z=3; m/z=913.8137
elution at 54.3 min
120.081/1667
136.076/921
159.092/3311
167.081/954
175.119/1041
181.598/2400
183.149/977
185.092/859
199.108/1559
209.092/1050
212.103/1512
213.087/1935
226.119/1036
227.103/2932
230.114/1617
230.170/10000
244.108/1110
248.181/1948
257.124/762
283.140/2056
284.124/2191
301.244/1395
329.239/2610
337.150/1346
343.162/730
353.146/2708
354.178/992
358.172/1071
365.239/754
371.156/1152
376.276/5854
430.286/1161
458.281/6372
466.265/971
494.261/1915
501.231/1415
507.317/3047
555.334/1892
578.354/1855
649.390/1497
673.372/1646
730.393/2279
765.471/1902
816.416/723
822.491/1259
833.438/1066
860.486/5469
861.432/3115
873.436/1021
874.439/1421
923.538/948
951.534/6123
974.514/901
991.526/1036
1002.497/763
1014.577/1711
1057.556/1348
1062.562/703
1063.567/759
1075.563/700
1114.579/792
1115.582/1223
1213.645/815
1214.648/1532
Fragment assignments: 376.276 [y1], 507.317 [y2], 578.354 [y3], 649.390 [y4], 860.486 [y6], 991.526 [y7], 1062.562 [y8], 329.239 [b1], 458.281 [b2], 555.334 [b3], 765.471 [b5], 822.491 [b6], 951.534 [b7], 301.244 [a1], 430.286 [a2], 923.538 [a7], 257.124 [int. NAA], 283.140 [int. PNA], 284.124 [int. GEP], 354.178 [int. PNAA], 371.156 [int. PEGS], 494.261 [int. PPLGE], 159.092 [immonium W], 230.170 [whole tag], 1063.567 [y8 13C]
Peptide matches:
- (tmt)-VEPPLGEPEGSLGWAMPNAAMK(tmt) - 99%
Chemical formula: C117[13C]8H197N27[15N]2O35S2
Error: +0.6 ppm
Share of listed intensity explained: 55%
Bonds covered: 13 of 21
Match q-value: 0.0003
Neutral mass: 2738.419 Da
Order not shown by the fragments: P4-L5, P8-W14, P17-N18
Apparently also in the isolation window: (tmt)-TNLDGMITVQLPDVPANENIK(tmt) [z=3] - 673.372 [b4], 730.393 [b5], 861.432 [b6], 974.514 [b7], 1014.577 [y7], 1075.563 [b8]

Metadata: The sample originates from Rattus norvegicus. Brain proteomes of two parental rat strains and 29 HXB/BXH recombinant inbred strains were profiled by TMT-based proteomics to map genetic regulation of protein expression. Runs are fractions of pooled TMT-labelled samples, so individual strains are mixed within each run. Sample details: material: whole brain. Peptides were produced with trypsin as the protease. Fragment spectra were generated by HCD and measured on Orbitrap Fusion.